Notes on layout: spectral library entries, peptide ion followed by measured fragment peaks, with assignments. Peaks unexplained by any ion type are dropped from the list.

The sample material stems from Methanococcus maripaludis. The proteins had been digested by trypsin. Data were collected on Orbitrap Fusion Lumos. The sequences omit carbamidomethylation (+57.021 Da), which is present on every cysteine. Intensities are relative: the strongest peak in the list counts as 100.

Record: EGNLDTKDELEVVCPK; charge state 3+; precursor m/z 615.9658
[
129.101; 40 <y1-H2O>
130.086; 8 <y1-NH3>
147.112; 14 <y1>
169.060; 15 <b2-H2O>
187.070; 9 <b2>
200.138; 11 <NL-CO internal>
215.138; 14 <EL-CO internal>
217.081; 12 <DT internal>
226.155; 17 <y2-H2O>
228.131; 8 <NL internal>
243.132; 11 <EL internal>
244.165; 100 <y2>
245.076; 9 <DE internal>
283.103; 69 <b3-H2O>
301.113; 18 <b3>
345.176; 8 <DTK internal>
404.195; 73 <y3>
460.204; 11 <DTKD internal>
503.263; 66 <y4>
511.211; 10 <b5-H2O>
602.332; 69 <y5>
608.814; 10 <y10^2>
612.260; 8 <b6-H2O>
659.337; 20 <y11^2>
713.362; 20 <y6-H2O>
716.853; 28 <y12^2>
731.374; 75 <y6>
773.388; 8 <y13^2>
844.458; 19 <y7>
855.383; 22 <b8-H2O>
973.506; 11 <y8>
984.422; 48 <b9-H2O>
1002.437; 15 <b9>
1088.520; 22 <y9>
]
ID confidence: very high, 99%